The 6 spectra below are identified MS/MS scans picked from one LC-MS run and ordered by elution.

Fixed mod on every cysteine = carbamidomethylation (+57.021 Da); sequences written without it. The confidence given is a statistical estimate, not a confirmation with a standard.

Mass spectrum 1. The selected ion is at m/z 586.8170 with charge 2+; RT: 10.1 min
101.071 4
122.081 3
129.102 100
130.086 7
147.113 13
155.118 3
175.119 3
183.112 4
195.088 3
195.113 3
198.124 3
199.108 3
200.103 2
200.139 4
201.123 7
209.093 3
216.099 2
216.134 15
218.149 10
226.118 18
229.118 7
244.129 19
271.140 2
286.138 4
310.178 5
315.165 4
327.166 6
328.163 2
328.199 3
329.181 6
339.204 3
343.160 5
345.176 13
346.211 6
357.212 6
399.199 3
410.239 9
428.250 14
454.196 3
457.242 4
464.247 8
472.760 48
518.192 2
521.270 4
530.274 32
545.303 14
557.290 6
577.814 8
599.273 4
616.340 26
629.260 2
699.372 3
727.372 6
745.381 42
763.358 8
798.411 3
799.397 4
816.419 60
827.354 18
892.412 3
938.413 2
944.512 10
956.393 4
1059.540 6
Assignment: IDKAEAAQQAK (99%)
Mods: none | Calculated mass: 1171.6197 Da | Cleavages seen: 10 of 10 | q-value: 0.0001
Matched peaks: Q immonium 101.071, y1-H2O 129.102, y1-NH3 130.086, y1 147.113, int(AQ) 200.103, y2-H2O 200.139, a2 201.123, int(DK-CO) 216.134, y2 218.149, b2 229.118, int(DK) 244.129, int(AAQ) 271.140, int(DKA) 315.165, int(AQQ) 328.163, y3-H2O 328.199, y3-NH3 329.181, b3-H2O 339.204, int(AEAA) 343.160, y3 346.211, b3 357.212, int(AAQQ) 399.199, b4-H2O 410.239, b4 428.250, y4-NH3 457.242, y9-NH3²⁺ 464.247, y9²⁺ 472.760, y10-H2O²⁺ 521.270, y10²⁺ 530.274, y5 545.303, b5 557.290, parent-H2O²⁺ 577.814, y6 616.340, b7 699.372, y7-H2O 727.372, y7 745.381, y8-H2O 798.411, y8-NH3 799.397, y8 816.419, y9 944.512, y10 1059.540

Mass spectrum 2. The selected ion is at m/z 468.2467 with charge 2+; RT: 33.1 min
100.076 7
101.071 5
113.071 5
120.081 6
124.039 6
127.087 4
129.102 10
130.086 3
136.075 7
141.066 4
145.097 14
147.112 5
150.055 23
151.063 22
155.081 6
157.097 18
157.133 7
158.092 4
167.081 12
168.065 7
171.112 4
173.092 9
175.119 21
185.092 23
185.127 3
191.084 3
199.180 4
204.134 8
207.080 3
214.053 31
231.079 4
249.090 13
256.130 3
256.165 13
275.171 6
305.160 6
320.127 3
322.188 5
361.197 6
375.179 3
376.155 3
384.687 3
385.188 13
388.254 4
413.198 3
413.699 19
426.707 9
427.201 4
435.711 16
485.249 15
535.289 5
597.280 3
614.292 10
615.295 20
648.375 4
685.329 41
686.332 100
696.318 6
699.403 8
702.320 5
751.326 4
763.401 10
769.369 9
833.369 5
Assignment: ATDIM[Oxidation]IAGK (90%)
Mods: oxidation on M5 | Calculated mass: 934.4794 Da | Cleavages seen: 7 of 8 | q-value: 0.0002
Matched peaks: y1-H2O 129.102, y1-NH3 130.086, a2 145.097, y1 147.112, b2-H2O 155.081, b2 173.092, y2 204.134, y3 275.171, y4 388.254, y5 535.289, y6 648.375, y7-CH4SO 699.403, y7 763.401

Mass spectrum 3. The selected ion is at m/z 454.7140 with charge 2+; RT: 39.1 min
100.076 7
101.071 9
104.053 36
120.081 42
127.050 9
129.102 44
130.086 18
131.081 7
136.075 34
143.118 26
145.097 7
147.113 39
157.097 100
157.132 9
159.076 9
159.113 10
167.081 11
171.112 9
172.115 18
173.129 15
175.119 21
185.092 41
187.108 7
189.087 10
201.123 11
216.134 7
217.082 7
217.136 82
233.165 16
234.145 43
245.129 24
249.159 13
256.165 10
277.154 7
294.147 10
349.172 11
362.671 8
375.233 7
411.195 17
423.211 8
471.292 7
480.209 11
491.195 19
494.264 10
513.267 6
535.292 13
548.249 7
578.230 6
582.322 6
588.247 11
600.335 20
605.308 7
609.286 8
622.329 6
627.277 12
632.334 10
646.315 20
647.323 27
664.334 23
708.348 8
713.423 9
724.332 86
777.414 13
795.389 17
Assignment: SPPFMDSK (99%)
Mods: none | Calculated mass: 907.4110 Da | Cleavages seen: 7 of 7 | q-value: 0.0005
Matched peaks: M immonium 104.053, F immonium 120.081, y1-H2O 129.102, y1-NH3 130.086, y1 147.113, a2 157.097, b2-H2O 167.081, b2 185.092, y2-H2O 216.134, y2 234.145, int(PF) 245.129, y3 349.172, y6²⁺ 362.671, y7²⁺ 411.195, y4 480.209, int(PFMD) 491.195, int(PFMDS) 578.230, int(PPFMD) 588.247, y5 627.277, y6 724.332

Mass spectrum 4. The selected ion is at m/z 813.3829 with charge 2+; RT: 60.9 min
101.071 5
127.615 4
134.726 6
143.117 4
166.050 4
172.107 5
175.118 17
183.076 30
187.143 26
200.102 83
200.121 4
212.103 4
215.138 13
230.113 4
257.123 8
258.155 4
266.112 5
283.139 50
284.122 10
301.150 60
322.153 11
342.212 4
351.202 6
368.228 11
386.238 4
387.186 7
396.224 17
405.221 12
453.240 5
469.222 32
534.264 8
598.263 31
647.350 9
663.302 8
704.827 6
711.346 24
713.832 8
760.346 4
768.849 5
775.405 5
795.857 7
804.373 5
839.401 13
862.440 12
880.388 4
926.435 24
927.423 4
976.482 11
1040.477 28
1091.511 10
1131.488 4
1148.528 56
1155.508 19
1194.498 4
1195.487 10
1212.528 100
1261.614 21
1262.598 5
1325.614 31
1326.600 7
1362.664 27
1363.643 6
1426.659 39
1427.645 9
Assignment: AQTLGDNSQLEFM[Oxidation]R (99%)
Mods: oxidation on M13 | Calculated mass: 1624.7515 Da | Cleavages seen: 12 of 13 | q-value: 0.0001
Matched peaks: Q immonium 101.071, a2 172.107, y1 175.118, b2-NH3 183.076, int(TL-CO) 187.143, b2 200.102, int(QT-H2O) 212.103, int(TL) 215.138, int(QT) 230.113, y2-CH4SO 258.155, b3-H2O 283.139, b3-NH3 284.122, b3 301.150, y2 322.153, int(TLGD) 387.186, b4-H2O 396.224, y3-CH4SO 405.221, b5-H2O 453.240, y3 469.222, y4-CH4SO 534.264, y4 598.263, y5-CH4SO 647.350, y11²⁺ 663.302, y12-H2O²⁺ 704.827, y5 711.346, y12²⁺ 713.832, y13-H2O²⁺ 768.849, y6-CH4SO 775.405, parent-H2O²⁺ 804.373, y6 839.401, y7-CH4SO 862.440, y7 926.435, y8-CH4SO 976.482, y8 1040.477, y9-CH4SO 1091.511, y10-CH4SO 1148.528, y9 1155.508, y10 1212.528, y11-CH4SO 1261.614, y11 1325.614, y12-CH4SO 1362.664, y12 1426.659

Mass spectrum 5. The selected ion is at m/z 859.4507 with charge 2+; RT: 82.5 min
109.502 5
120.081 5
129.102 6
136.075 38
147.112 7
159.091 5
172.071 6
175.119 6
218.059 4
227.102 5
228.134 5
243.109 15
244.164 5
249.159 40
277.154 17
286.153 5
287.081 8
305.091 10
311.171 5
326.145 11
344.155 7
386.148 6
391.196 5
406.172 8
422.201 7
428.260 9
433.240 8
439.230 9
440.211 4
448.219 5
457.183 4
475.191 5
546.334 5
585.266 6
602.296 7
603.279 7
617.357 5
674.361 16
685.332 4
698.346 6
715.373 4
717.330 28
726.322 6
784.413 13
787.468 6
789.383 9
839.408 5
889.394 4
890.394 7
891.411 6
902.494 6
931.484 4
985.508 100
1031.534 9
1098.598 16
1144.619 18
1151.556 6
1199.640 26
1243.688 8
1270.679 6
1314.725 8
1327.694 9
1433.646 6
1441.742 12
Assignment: YINGATLPVDGGNWIK (99%)
Mods: none | Calculated mass: 1716.8835 Da | Cleavages seen: 9 of 15 | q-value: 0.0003
Matched peaks: y1-H2O 129.102, Y immonium 136.075, y1 147.112, W immonium 159.091, int(NG) 172.071, int(IN) 228.134, int(NGA) 243.109, a2 249.159, b2 277.154, int(NGAT) 344.155, b3 391.196, b4 448.219, b6-H2O 602.296, b6-NH3 603.279, y6 674.361, b7-H2O 715.373, y7 789.383, y9 985.508, y10 1098.598, y11 1199.640, y12 1270.679, y13 1327.694, y14 1441.742
Another precursor seems to contribute: VWPEEM[Oxidation]FPMQPVGR [z=2] - y1 175.119, b2 286.153, y4 428.260, y7 784.413, y8 931.484, y12 1433.646

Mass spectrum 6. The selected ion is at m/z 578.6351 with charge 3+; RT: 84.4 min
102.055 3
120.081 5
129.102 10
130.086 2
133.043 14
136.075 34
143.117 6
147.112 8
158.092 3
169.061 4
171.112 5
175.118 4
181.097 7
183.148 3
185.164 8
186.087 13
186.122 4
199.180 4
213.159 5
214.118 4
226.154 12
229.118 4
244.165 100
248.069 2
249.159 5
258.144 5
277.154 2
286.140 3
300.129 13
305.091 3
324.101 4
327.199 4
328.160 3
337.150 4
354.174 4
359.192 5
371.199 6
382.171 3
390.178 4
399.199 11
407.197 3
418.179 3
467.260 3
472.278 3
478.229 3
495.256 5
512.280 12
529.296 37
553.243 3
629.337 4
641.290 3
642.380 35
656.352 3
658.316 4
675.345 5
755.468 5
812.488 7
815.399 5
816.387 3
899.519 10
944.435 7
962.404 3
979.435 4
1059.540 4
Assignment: ANNVLYCSGILGLDPK (99%)
Mods: only the fixed ones | Calculated mass: 1732.8818 Da | Cleavages seen: 14 of 15 | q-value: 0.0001
Matched peaks: y1-H2O 129.102, y1-NH3 130.086, C(cam) immonium 133.043, Y immonium 136.075, int(GI-CO) 143.117, y1 147.112, a2 158.092, b2-NH3 169.061, int(GI) 171.112, int(VL-CO) 185.164, b2 186.087, int(NV-CO) 186.122, int(VL) 213.159, int(NV) 214.118, y2-H2O 226.154, int(LD) 229.118, y2 244.165, int(CS) 248.069, int(LY-CO) 249.159, int(SGI) 258.144, int(LY) 277.154, int(GLD) 286.140, b3 300.129, int(CSG) 305.091, int(YC) 324.101, int(NVL) 327.199, int(NNV) 328.160, y3 359.192, b4-NH3 382.171, b4 399.199, y4 472.278, b5-NH3 495.256, b5 512.280, y5 529.296, y6 642.380, b6-NH3 658.316, b6 675.345, y7 755.468, y8 812.488, y9 899.519, b9-NH3 962.404, b9 979.435, y10 1059.540

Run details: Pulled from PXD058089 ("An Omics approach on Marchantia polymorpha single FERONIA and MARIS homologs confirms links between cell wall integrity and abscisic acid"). The biological source of the sample is Marchantia polymorpha. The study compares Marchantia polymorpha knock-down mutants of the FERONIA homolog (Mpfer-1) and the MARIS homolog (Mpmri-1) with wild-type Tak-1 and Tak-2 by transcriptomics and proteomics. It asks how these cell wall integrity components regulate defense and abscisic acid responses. The digestion used trypsin. Fragmentation: HCD; instrument: Q Exactive Plus.